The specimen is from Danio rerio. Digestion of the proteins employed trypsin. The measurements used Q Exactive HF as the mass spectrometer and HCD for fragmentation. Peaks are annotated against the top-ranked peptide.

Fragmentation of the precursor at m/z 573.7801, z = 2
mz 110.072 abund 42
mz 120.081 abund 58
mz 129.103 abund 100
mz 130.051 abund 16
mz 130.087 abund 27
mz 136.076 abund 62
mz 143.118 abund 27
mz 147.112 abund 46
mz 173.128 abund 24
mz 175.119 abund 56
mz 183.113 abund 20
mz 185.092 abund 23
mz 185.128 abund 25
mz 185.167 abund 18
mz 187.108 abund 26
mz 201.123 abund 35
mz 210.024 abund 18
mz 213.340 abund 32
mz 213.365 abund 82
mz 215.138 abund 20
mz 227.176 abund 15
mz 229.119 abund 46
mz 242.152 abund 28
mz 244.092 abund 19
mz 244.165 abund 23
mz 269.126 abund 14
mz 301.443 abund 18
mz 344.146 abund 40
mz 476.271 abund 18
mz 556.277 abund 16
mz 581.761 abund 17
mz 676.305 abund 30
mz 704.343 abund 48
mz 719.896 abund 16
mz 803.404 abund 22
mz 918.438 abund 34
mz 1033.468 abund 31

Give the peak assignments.
y_1-H2O+ (129.103); y_1-NH3+ (130.087); y_1+ (147.112); a_2+ (201.123); b_2+ (229.119); b_3+ (344.146); y_6+ (704.343); y_7+ (803.404); y_8+ (918.438); y_9+ (1033.468)

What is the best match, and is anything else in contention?
LDDVLEDAEK [near certain, 99%]